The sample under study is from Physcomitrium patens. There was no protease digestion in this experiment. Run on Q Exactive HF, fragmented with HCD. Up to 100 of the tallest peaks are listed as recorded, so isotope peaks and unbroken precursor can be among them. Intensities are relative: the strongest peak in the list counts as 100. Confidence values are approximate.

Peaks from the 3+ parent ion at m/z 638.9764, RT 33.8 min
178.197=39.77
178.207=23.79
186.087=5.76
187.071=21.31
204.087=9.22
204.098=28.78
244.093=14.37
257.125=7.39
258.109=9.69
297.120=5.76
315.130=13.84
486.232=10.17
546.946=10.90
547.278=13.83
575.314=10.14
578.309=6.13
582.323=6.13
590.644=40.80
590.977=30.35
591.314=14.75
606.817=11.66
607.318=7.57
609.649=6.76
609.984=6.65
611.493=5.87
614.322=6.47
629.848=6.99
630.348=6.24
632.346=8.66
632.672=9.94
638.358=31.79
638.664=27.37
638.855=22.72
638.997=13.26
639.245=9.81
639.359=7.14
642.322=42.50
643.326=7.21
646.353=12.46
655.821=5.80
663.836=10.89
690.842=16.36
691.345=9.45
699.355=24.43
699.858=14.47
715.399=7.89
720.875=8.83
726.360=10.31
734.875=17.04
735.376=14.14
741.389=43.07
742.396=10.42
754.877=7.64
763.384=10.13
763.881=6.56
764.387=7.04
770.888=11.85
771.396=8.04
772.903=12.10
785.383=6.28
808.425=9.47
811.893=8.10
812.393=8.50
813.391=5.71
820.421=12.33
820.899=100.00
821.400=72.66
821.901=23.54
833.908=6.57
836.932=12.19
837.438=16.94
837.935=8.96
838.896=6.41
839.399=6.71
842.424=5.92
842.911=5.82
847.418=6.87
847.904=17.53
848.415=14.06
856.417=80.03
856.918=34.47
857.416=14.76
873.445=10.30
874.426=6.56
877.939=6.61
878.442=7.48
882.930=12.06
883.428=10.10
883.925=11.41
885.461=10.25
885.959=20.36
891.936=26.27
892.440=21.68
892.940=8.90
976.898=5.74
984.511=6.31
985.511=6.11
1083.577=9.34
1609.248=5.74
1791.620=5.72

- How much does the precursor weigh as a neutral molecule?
  That works out to 1913.907 Da: (m/z − 1.00728) × 3.

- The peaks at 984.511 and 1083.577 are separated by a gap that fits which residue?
  Here the gap is 99.066, a match for valine (V) with its residue mass of 99.068.

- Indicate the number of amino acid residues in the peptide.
  The peptide is 19 residues long.

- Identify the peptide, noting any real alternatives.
  RAEEGVVDKVENAAGDAAN - almost certain, 99%

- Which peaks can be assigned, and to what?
  - b16^2+, 820.899
- b8, 856.417
- b16^2+ 13C, 821.400
- b7, 741.389
- b6, 642.322
- y2, 204.098
- b18^2+, 891.936
- b13^2+, 699.355
- b16^2+ 13C2, 821.901
- b18^2+ 13C, 892.440
- y2-NH3, 187.071
- b17-NH3^2+, 847.904
- b14^2+, 734.875
- b13-NH3^2+, 690.842
- b8 13C, 857.416
- b13^2+ 13C, 699.858
- int EN, 244.093
- b14^2+ 13C, 735.376
- int ENA, 315.130
- b18-H2O^2+, 882.930
- b11^2+, 606.817
- b18-H2O^2+ 13C2, 883.925
- b12^2+, 663.836
- b7 13C, 742.396
- b14-NH3^2+, 726.360
- b4, 486.232
- b15^2+, 763.384
- b18-H2O^2+ 13C, 883.428
- y3-NH3, 258.109
- b13-NH3^2+ 13C, 691.345
- b10, 1083.577
- b18^2+ 13C2, 892.940
- b16-H2O^2+ 13C, 812.393
- b16-H2O^2+, 811.893
- b15-NH3^2+, 754.877
- b11^2+ 13C, 607.318
- y3-H2O, 257.125
- b6 13C, 643.326
- b15^2+ 13C2, 764.387
- b17-H2O^2+, 847.418
- b15^2+ 13C, 763.881
- b9, 984.511
- b9 13C, 985.511
- int ENA-H2O, 297.120
- y2-H2O, 186.087